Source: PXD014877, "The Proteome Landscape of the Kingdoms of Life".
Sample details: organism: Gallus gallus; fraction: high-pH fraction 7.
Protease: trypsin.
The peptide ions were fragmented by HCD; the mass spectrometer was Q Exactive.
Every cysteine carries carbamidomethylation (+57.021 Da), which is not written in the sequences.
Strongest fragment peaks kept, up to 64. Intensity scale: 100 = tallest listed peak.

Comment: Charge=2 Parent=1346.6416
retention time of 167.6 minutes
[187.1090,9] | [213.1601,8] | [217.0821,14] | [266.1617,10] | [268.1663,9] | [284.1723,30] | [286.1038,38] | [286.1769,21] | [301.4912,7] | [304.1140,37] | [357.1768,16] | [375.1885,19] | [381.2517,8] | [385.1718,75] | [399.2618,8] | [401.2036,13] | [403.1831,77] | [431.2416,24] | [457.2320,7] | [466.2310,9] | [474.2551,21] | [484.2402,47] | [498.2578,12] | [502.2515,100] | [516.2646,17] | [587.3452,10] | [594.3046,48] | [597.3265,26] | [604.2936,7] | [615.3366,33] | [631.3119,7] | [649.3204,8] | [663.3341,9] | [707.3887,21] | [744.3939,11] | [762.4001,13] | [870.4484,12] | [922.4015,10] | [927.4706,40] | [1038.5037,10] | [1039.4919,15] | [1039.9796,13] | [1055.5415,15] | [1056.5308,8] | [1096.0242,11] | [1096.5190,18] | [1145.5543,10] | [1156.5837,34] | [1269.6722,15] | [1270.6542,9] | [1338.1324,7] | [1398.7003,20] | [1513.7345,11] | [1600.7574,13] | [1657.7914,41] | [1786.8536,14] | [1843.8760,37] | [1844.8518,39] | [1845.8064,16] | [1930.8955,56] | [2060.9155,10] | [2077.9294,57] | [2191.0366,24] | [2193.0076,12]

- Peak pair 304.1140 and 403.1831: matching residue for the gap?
  With a residue mass of 99.0684, valine (V) matches the gap of 99.0691.

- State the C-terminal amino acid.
  Lysine, symbol K.

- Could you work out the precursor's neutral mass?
  Take the m/z, subtract 1.00728, multiply what remains by 2, and you get 2691.269 Da.

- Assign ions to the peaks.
    502.2515 b5
  403.1831 b4
  385.1718 b4-H2O
  2077.9294 y18
  1930.8955 y17
  594.3046 y4
  484.2402 b5-H2O
  1657.7914 y14
  927.4706 y7
  286.1038 b3-H2O
  1843.8760 y16
  304.1140 b3
  1156.5837 y9
  615.3366 b6
  284.1723 y2
  597.3265 b6-H2O
  2191.0366 y19
  431.2416 y3
  286.1769 internal SVV
  474.2551 a5
  707.3887 y5
  1398.7003 y11
  375.1885 a4
  1096.5190 y19++ isotope
  1039.4919 y18++
  1269.6722 y10
  1055.5415 y8
  217.0821 b2
  1786.8536 y15
  1600.7574 y13
  401.2036 internal DSVV
  762.4001 b7
  870.4484 y6
  744.3939 b7-H2O
  1513.7345 y12
  1096.0242 y19++
  587.3452 a6
  266.1617 y2-H2O
  1145.5543 y20++
  2060.9155 y18-NH3
  1038.5037 y8-NH3
  268.1663 internal SVV-H2O
  187.1090 internal SV
  399.2618 internal SVVI
  213.1601 internal VI
  1338.1324 p-NH3++

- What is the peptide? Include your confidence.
  1. TDSVVIFSGEGSDELTQGYIYFHK (0.99)

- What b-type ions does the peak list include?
  b2, b3, b4, b5, b6 and b7.

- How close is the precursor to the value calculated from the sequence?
  We calculate m/z 1346.6425, so the error is -0.7 ppm.

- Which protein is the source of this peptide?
  Asparagine synthetase [glutamine-hydrolyzing] (ASNS, Q5ZJU3, Gallus gallus), residues 356 to 379; it is shared, with other genes numbering 10.